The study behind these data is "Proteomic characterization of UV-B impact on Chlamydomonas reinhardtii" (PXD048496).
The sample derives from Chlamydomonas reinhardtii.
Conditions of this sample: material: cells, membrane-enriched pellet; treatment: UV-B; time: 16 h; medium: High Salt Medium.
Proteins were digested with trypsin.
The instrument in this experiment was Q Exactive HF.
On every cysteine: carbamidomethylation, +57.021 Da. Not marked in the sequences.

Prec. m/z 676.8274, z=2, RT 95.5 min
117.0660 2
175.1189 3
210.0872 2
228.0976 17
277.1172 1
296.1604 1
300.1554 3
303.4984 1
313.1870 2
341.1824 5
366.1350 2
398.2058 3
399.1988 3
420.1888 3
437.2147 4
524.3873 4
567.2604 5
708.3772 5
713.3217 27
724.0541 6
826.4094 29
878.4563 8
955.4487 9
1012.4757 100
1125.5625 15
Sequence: (+27.99)-AQLGEIFEFDR
Est. probability: 0.85
Runners-up: other (0.15)
PTMs: formylation on the N-terminus
Elemental formula: C61H89N15O20
Calculated monoisotopic mass: 1351.6408 Da
Precursor error: -0.4 ppm
Share of listed intensity explained: 86%
Bonds covered: 7 of 10
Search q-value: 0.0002
From protein: Photosystem II CP47 reaction center protein (psbB, P37255)
Protein positions: 424-434
Neutral mass: 1351.640 Da
Marked peaks: y(1) at 175.1189, b(2)-18 at 210.0872, b(2) at 228.0976, int FE at 277.1172, int LGE at 300.1554, a(3) at 313.1870, b(3) at 341.1824, b(4) at 398.2058, y(3)-17 at 420.1888, y(3) at 437.2147, y(5) at 713.3217, y(6) at 826.4094, y(7) at 955.4487, y(8) at 1012.4757, y(9) at 1125.5625